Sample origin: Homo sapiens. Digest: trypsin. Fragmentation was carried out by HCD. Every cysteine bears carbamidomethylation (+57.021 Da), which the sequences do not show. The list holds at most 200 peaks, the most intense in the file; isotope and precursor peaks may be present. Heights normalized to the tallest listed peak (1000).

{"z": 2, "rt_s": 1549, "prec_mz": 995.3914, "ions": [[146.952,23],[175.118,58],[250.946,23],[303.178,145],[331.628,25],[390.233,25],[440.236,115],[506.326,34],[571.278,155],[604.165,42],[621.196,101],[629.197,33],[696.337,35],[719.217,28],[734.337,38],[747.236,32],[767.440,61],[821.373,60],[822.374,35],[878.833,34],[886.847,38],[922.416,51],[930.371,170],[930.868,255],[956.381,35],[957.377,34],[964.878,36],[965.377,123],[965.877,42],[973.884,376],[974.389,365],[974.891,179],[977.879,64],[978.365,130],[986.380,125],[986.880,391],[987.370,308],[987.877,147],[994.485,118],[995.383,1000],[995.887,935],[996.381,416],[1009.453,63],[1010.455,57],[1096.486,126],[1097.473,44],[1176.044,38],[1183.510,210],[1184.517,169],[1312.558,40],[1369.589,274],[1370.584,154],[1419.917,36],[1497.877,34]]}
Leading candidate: [+43.0058]-SSCNEGESSSTSYMHQR
Estimated confidence: 99%
Formula: C75H116N26O34S2
Calculated mass: 1988.7589 Da
Error: +4.7 ppm
Explained intensity: 68%
Bonds covered: 14 of 16
From protein: MAX gene-associated protein (MGA, Q8IWI9)
Observed mass: 1988.768 Da
Stretches of unproven order: C3-E5
Fragment assignments:
  175.118 y1
  303.178 y2
  440.236 y3
  571.278 y4
  604.165 b5-NH3
  621.196 b5
  734.337 y5
  821.373 y6
  822.374 y6 M+1
  886.847 y15^2+
  922.416 y7
  930.371 y16^2+
  930.868 y16^2+ M+1
  986.380 precursor-H2O^2+
  986.880 precursor-NH3^2+
  995.383 precursor^2+
  995.887 precursor^2+ M+1
  996.381 precursor^2+ M+2
  1009.453 y8
  1010.455 y8 M+1
  1096.486 y9
  1183.510 y10
  1184.517 y10 M+1
  1312.558 y11
  1369.589 y12
  1370.584 y12 M+1